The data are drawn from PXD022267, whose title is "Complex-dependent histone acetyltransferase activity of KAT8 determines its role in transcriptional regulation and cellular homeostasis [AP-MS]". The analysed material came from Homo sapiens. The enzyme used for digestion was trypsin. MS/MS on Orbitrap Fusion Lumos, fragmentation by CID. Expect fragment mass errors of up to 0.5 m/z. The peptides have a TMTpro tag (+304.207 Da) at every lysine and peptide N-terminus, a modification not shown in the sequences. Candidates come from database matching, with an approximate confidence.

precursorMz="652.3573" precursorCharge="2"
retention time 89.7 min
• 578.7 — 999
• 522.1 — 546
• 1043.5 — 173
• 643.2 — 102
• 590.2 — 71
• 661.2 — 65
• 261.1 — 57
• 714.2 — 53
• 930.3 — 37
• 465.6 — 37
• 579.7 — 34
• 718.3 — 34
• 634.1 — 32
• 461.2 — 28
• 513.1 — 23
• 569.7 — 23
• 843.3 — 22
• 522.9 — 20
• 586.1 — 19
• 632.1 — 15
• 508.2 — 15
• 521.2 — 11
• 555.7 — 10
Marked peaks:
y2	261.1
y5	586.1
y7	714.2
y8	843.3
b2	461.2
b3	590.2
b4	661.2
b5	718.3
b7	930.3
b8	1043.5
y6 or b4-18	643.2
Proposed sequence: GVEAGPDLLQ[Deamidated] (very strong)
Theoretical neutral mass: 1302.6992 Da